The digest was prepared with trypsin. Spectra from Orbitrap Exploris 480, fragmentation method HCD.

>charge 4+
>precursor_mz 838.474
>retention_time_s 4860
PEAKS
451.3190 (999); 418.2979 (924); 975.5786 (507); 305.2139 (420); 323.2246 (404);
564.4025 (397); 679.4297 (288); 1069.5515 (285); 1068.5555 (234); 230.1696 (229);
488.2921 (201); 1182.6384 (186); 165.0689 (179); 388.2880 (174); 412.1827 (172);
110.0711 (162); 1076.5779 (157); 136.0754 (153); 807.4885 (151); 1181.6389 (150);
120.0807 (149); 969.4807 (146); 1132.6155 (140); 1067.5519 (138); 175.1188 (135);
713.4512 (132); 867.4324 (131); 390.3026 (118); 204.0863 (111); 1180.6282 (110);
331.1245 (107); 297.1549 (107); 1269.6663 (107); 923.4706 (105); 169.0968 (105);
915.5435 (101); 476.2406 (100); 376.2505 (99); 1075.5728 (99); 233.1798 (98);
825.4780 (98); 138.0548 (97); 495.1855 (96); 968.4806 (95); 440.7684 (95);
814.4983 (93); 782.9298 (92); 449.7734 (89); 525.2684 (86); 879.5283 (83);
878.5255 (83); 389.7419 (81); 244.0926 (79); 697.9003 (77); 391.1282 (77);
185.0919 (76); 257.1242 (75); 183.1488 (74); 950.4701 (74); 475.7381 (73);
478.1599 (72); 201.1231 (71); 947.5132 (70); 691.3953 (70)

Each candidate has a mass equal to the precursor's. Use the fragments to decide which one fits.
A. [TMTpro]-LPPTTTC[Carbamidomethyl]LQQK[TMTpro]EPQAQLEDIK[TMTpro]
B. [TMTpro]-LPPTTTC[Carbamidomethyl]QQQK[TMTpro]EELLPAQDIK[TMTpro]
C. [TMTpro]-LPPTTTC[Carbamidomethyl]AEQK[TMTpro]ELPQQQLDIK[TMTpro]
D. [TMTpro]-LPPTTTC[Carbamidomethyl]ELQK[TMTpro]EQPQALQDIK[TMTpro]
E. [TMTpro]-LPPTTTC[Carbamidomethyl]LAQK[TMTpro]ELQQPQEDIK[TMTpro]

B
Matches among the b and y ions: 8 for A, 12 for B, 8 for C, 10 for D and 8 for E.

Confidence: almost certain
Ion assignments:
297.1549 int PAQ
305.2139 cleaved tag
390.3026 a1
412.1827 int PAQD
418.2979 b1
451.3190 y1
488.2921 y6^2
525.2684 int PAQDI
564.4025 y2
679.4297 y3
691.3953 int K[TMTpro]EE
713.4512 b4
807.4885 y4
814.4983 b5
878.5255 y5
879.5283 y5 iso1
915.5435 b6
975.5786 y6
1075.5728 b7